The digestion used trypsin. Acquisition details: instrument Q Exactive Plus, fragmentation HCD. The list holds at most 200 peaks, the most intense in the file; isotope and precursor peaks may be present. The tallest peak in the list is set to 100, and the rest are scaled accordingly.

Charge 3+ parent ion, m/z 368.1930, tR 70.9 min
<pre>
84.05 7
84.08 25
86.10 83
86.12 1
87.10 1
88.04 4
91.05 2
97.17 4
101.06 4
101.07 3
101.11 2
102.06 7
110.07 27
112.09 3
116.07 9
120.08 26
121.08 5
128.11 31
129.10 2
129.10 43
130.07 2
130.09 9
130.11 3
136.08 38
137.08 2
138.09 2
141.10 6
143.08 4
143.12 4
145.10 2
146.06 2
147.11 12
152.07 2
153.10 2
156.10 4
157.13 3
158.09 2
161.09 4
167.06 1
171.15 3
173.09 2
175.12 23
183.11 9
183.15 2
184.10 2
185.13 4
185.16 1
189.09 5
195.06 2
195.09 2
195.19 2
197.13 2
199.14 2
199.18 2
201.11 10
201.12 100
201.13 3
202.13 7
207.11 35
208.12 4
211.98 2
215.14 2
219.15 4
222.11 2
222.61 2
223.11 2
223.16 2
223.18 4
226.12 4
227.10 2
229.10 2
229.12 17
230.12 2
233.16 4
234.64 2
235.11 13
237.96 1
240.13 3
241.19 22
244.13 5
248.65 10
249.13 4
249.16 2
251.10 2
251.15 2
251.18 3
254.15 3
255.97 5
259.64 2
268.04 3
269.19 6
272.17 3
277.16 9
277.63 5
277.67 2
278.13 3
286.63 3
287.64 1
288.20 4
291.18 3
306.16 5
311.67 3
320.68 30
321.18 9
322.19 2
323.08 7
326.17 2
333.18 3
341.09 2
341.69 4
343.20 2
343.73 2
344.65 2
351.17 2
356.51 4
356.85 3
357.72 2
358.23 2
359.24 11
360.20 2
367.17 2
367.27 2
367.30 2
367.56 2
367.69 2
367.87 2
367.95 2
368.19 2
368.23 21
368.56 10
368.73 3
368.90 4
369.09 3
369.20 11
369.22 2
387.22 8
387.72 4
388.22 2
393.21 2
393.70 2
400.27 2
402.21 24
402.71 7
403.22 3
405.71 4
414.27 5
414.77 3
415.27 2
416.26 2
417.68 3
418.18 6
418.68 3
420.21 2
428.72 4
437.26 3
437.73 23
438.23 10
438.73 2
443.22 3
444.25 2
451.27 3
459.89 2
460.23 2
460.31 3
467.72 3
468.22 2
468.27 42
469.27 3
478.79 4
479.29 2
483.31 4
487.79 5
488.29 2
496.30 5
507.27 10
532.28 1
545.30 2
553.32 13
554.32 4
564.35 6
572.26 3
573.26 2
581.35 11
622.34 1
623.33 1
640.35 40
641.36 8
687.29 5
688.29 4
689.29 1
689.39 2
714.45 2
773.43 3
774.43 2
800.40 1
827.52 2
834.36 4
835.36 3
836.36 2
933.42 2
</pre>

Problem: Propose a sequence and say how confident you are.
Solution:
1. DLAYSGHALR (0.99)

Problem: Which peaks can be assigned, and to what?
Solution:
immonium L/I 86.10
immonium L/I isotope 87.10
a1 88.04
immonium H 110.07
immonium R-NH3 112.09
immonium Y 136.08
immonium Y isotope 137.08
int LA-CO 157.13
y1-NH3 158.09
y1 175.12
int LA 185.13
int GH 195.09
a2 201.12
a2 isotope 202.13
int AY-CO 207.11
int AY-CO isotope 208.12
int YS-CO 223.11
b2 229.12
b2 isotope 230.12
int AY 235.11
y4^2+ 248.65
y4^2+ isotope 249.16
int YS 251.10
y5^2+ 277.16
y5^2+ isotope 277.67
y2 288.20
y6-H2O^2+ 311.67
y6^2+ 320.68
y6^2+ isotope 321.18
int HAL 322.19
y3 359.24
p^3+ 368.19
y7-H2O^2+ 393.21
y7-NH3^2+ 393.70
y7^2+ 402.21
y7^2+ isotope 402.71
y7^2+ 2nd isotope 403.22
y8-H2O^2+ 428.72
y8^2+ 437.73
y8^2+ isotope 438.23
y8^2+ 2nd isotope 438.73
y4 496.30
y5 553.32
y5 isotope 554.32
y6-H2O 622.34
y6 640.35
y6 isotope 641.36
Likely also present: STDKVVFDEHMR, charge 4, m/z 366.68; its peaks: b2 189.09, y2 306.16, y3 443.22, y4 572.26, y5 687.29, y6 834.36, y7 933.42